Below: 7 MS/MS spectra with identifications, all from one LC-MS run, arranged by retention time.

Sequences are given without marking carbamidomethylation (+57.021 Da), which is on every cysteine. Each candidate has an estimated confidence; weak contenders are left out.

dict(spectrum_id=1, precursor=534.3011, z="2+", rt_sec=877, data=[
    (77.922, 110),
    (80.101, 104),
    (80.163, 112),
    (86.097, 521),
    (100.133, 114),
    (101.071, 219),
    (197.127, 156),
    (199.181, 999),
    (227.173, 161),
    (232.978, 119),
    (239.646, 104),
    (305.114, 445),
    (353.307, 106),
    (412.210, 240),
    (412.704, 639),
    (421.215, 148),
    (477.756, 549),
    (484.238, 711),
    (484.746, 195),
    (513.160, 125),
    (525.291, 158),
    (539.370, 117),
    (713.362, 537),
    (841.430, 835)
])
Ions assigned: 86.097 -> immonium L/I; 101.071 -> immonium Q; 199.181 -> a2; 227.173 -> b2; 412.210 -> y8-18^2; 412.704 -> y8-17^2; 421.215 -> y8^2; 477.756 -> y9^2; 525.291 -> y5; 713.362 -> y7; 841.430 -> y8
Leading candidate: LLQTSHAAAR, 90%

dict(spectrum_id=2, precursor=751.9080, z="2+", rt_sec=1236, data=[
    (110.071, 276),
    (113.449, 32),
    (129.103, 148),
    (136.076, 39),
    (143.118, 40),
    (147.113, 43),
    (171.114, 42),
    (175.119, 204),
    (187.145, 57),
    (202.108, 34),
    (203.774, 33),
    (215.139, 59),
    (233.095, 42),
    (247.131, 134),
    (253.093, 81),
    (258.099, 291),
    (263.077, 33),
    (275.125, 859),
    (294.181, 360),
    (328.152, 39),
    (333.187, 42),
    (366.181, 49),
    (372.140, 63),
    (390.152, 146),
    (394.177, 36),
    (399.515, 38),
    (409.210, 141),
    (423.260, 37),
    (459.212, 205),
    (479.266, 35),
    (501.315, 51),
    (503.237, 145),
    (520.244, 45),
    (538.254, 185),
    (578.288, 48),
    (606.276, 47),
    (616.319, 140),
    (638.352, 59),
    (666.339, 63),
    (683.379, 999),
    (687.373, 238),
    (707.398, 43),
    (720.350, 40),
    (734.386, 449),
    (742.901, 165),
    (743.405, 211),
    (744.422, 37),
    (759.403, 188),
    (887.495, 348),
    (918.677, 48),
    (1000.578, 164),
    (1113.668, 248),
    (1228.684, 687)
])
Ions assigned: 110.071 -> immonium H; 175.119 -> y1; 247.131 -> a2; 253.093 -> internal HD; 275.125 -> b2; 366.181 -> internal HDL; 372.140 -> b3-18; 390.152 -> b3; 501.315 -> y5; 503.237 -> b4; 616.319 -> b5; 683.379 -> y12^2; 742.901 -> parent-18^2; 743.405 -> parent-18^2 M+1; 744.422 -> b6; 759.403 -> y7; 887.495 -> y8; 1000.578 -> y9; 1113.668 -> y10; 1228.684 -> y11
Leading candidate: HHDLIKEEALAAR, 99%

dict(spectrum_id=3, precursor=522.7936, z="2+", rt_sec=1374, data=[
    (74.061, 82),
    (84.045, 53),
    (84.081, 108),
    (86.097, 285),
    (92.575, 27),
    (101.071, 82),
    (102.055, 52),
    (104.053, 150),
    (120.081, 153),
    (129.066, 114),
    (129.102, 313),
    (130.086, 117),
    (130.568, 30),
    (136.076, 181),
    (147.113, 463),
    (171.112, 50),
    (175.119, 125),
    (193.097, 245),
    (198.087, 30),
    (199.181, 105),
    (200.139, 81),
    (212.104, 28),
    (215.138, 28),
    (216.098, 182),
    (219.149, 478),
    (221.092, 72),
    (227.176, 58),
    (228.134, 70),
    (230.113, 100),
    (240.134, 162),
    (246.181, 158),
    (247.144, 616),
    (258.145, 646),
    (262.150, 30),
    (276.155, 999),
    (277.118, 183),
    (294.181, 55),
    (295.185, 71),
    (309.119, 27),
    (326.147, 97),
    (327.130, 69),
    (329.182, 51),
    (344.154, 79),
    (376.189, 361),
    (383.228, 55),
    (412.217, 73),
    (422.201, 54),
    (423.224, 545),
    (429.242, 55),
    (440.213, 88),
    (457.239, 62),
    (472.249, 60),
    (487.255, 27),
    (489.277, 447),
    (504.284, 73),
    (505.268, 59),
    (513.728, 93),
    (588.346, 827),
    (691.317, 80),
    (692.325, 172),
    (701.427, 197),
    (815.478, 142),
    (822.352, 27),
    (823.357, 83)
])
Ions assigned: 74.061 -> immonium T; 86.097 -> immonium L/I; 101.071 -> a2; 129.066 -> b2; 175.119 -> y1; 212.104 -> b3-18; 230.113 -> b3; 262.150 -> y2; 326.147 -> b4-18; 327.130 -> b4-17; 329.182 -> internal TNI; 344.154 -> b4; 376.189 -> y3; 429.242 -> a5; 440.213 -> b5-17; 457.239 -> b5; 472.249 -> y4-17; 489.277 -> y4; 588.346 -> y5; 701.427 -> y6; 815.478 -> y7
Leading candidate: GATNIVLNSR, 99%

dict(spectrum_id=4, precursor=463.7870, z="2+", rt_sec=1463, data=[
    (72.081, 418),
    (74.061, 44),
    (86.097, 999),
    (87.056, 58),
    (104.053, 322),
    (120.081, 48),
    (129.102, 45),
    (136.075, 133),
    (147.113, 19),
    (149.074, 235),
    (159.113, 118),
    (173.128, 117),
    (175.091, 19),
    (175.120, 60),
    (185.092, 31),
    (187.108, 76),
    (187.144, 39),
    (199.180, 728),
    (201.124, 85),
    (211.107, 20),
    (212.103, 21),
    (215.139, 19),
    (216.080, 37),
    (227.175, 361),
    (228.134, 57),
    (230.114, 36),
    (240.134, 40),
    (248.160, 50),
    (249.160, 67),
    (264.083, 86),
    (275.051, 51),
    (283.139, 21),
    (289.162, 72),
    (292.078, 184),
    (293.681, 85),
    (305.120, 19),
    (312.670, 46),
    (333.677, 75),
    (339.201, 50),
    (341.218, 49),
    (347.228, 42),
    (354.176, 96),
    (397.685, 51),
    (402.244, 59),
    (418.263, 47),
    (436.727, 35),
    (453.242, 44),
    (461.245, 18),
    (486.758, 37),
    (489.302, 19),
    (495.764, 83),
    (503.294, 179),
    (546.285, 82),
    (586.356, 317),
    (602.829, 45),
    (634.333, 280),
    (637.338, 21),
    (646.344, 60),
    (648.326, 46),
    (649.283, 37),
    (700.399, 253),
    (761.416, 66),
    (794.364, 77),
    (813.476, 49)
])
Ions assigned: 72.081 -> immonium V; 74.061 -> immonium T; 86.097 -> immonium L/I; 87.056 -> immonium N; 129.102 -> y1-18; 147.113 -> y1; 199.180 -> a2; 201.124 -> y4-17^2; 212.103 -> internal NP; 227.175 -> b2; 228.134 -> internal LN; 240.134 -> internal PAA; 248.160 -> y2; 283.139 -> internal NPA; 293.681 -> y6^2; 339.201 -> internal PAAV; 341.218 -> b3; 347.228 -> y3; 354.176 -> internal NPAA; 418.263 -> y4; 489.302 -> y5; 586.356 -> y6; 700.399 -> y7; 813.476 -> y8
Leading candidate: ILNPAAVTK, 99%

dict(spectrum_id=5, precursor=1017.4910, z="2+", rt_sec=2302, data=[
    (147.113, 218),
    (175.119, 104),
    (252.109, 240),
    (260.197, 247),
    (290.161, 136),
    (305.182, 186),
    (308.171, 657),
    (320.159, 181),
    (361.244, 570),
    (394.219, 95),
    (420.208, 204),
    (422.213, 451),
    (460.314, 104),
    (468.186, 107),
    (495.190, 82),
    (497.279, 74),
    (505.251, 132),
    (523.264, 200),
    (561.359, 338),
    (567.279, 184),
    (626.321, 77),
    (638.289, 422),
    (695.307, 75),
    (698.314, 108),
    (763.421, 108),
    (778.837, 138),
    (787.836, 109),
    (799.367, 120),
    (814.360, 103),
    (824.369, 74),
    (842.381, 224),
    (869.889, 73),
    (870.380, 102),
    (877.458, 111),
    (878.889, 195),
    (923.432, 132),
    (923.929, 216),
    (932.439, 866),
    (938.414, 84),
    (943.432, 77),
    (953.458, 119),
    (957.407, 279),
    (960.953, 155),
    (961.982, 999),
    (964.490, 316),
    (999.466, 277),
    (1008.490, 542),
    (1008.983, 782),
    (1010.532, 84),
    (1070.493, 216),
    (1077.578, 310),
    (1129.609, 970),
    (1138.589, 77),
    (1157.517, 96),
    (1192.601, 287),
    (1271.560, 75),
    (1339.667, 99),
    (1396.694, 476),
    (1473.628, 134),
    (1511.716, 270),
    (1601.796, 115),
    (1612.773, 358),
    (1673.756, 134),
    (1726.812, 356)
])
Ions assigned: 147.113 -> y1; 252.109 -> internal HN; 260.197 -> y2; 290.161 -> b3-18; 308.171 -> b3; 361.244 -> y3; 394.219 -> a4; 422.213 -> b4; 460.314 -> y4; 468.186 -> internal HNTD; 505.251 -> b5-18; 523.264 -> b5; 561.359 -> y5; 638.289 -> b6; 695.307 -> b7; 763.421 -> y7; 778.837 -> b15-18^2; 787.836 -> b15^2; 824.369 -> b8-18; 842.381 -> b8; 877.458 -> y8; 878.889 -> b17-18^2; 923.432 -> y17-18^2; 923.929 -> y17-17^2; 932.439 -> y17^2; 957.407 -> b9; 960.953 -> y18^2; 964.490 -> y9; 1008.490 -> parent-18^2; 1008.983 -> parent-17^2; 1070.493 -> b10; 1077.578 -> y10; 1157.517 -> b11; 1192.601 -> y11; 1271.560 -> b12; 1339.667 -> y12; 1396.694 -> y13; 1473.628 -> b14; 1511.716 -> y14; 1612.773 -> y15; 1673.756 -> b16; 1726.812 -> y16
Leading candidate: LGHNTDGFDLSNSDTVTIK, 99%

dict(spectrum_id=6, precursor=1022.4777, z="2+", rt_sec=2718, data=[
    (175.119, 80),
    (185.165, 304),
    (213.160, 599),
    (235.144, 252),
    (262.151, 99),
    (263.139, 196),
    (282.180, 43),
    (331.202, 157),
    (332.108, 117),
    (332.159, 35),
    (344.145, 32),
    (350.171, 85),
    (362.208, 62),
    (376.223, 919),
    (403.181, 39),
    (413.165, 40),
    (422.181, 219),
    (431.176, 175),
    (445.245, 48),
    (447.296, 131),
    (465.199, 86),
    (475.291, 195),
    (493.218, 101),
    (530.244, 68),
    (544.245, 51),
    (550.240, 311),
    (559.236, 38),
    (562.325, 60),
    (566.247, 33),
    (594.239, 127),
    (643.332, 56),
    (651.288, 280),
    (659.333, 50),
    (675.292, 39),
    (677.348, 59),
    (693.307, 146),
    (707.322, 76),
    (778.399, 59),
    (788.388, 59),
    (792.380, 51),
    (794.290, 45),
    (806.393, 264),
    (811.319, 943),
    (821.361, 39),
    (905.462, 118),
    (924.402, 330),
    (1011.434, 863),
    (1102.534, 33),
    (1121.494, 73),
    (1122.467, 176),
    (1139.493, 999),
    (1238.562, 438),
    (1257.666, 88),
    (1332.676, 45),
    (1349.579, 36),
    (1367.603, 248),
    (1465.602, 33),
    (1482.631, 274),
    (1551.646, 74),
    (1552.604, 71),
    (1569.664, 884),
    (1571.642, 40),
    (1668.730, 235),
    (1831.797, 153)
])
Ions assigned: 175.119 -> y1; 185.165 -> a2; 213.160 -> b2; 235.144 -> internal VY-28; 262.151 -> y2; 263.139 -> internal VY; 332.108 -> internal SDE; 332.159 -> internal YVS-18; 344.145 -> internal DEV; 350.171 -> internal YVS; 362.208 -> internal VYV; 376.223 -> b3; 422.181 -> y3; 431.176 -> internal VSDE; 447.296 -> a4; 465.199 -> internal YVSD; 475.291 -> b4; 493.218 -> y4; 550.240 -> y5; 562.325 -> b5; 651.288 -> y6; 677.348 -> b6; 778.399 -> a7; 788.388 -> b7-18; 794.290 -> y7-17; 806.393 -> b7; 811.319 -> y7; 905.462 -> b8; 924.402 -> y8; 1011.434 -> y9; 1102.534 -> b10-18; 1122.467 -> y10-17; 1139.493 -> y10; 1238.562 -> y11; 1367.603 -> y12; 1465.602 -> y13-17; 1482.631 -> y13; 1551.646 -> y14-18; 1569.664 -> y14; 1668.730 -> y15; 1831.797 -> y16
Leading candidate: IVYVSDEVQSICTGACSR, 99%

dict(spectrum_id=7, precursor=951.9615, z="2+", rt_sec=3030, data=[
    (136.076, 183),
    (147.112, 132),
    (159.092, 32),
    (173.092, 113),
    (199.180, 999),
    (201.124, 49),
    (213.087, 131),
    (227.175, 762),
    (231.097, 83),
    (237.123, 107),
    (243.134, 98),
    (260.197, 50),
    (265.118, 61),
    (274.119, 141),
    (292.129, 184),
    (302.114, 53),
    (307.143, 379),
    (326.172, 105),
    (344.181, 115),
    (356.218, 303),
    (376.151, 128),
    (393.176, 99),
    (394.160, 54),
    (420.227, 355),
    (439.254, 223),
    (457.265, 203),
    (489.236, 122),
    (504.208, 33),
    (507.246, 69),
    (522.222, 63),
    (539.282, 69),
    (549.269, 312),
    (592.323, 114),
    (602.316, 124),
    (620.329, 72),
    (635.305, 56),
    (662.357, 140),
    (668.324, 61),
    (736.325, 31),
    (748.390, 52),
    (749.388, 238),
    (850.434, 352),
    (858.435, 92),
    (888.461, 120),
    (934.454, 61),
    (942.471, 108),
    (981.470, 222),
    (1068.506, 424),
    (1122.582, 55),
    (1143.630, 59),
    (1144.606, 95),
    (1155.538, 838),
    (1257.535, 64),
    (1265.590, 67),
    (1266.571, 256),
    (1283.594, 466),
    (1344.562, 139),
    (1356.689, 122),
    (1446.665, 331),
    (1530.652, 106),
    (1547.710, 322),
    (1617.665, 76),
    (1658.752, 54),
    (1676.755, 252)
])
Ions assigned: 136.076 -> immonium Y; 147.112 -> y1; 199.180 -> a2; 201.124 -> internal SL; 213.087 -> internal ET-18; 227.175 -> b2; 231.097 -> internal ET; 237.123 -> internal TY-28; 243.134 -> internal IE; 265.118 -> internal TY; 292.129 -> internal YQ; 307.143 -> y2; 326.172 -> internal IET-18; 344.181 -> internal IET; 356.218 -> b3; 376.151 -> internal ETY-18; 393.176 -> internal TYQ; 394.160 -> internal ETY; 420.227 -> y3; 439.254 -> b4-18; 457.265 -> b4; 507.246 -> internal IETY; 522.222 -> internal ETYQ; 549.269 -> y4; 602.316 -> b5-18; 620.329 -> b5; 662.357 -> y5; 748.390 -> b6; 749.388 -> y6; 850.434 -> y7; 981.470 -> y8; 1068.506 -> y9; 1155.538 -> y10; 1265.590 -> y11-18; 1266.571 -> y11-17; 1283.594 -> y11; 1446.665 -> y12; 1547.710 -> y13; 1658.752 -> y14-18; 1676.755 -> y14
Leading candidate: IIETYQSSMTSLELCK, 99%

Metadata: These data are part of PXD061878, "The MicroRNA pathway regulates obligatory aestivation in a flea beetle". Sampled organism(s): Psylliodes chrysocephalus. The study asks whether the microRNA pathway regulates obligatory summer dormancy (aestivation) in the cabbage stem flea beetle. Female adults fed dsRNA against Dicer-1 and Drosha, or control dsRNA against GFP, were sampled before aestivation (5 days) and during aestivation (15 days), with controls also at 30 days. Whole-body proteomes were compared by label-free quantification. Sample conditions: material: whole body, adult females (pool of 4). Digestion was done with trypsin. Instrument and fragmentation method: Q Exactive, HCD.